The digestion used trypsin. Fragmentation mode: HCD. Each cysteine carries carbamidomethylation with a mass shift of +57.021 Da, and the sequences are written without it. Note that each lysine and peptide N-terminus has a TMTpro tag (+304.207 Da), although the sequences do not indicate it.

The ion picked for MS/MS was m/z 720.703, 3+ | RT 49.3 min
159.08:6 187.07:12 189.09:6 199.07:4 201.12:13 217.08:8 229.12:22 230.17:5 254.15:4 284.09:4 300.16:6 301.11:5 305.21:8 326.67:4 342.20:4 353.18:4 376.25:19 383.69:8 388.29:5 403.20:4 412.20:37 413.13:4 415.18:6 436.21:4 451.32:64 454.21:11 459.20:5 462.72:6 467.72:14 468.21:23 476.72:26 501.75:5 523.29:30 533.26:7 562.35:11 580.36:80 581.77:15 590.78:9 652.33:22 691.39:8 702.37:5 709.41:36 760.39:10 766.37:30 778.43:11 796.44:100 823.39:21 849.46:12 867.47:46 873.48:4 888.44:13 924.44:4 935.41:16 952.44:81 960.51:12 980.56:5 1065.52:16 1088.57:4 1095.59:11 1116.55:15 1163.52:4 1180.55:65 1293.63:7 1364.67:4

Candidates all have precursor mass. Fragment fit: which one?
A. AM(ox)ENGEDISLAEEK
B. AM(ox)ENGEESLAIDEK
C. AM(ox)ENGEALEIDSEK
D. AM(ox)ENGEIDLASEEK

D: AM(ox)ENGEIDLASEEK. b and y ions matched in the spectrum: 11 for A, 8 for B, 8 for C and 17 for D.

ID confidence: secure
Interpreted peaks: y4+ at 796.44; b6+ at 952.44; y2+ at 580.36; b8+ at 1180.55; y1+ at 451.32; y5+ at 867.47; y3+ at 709.41; b4+ at 766.37; b2+ at 523.29; b3+ at 652.33; int(ID) at 229.12; b5+ at 823.39; b1+ at 376.25; b6-NH3+ at 935.41; b7+ at 1065.52; b8-CH4SO+ at 1116.55; b6-CH4SO+ at 888.44; int(ID-CO) at 201.12; int(GE) at 187.07; y5-H2O+ at 849.46; y7+ at 1095.59; y4-H2O+ at 778.43; y2-H2O+ at 562.35; int(SE) at 217.08; y3-H2O+ at 691.39; tag ion at 305.21; b9+ at 1293.63; int(GEID) at 415.18; int(GEI) at 300.16; int(AS) at 159.08; int(SE-CO) at 189.09; y6+ at 980.56; b4-CH4SO+ at 702.37; int(ENG) at 301.11; a6+ at 924.44; int(SE-H2O) at 199.07; b8-NH3+ at 1163.52; b10+ at 1364.67; int(IDL) at 342.20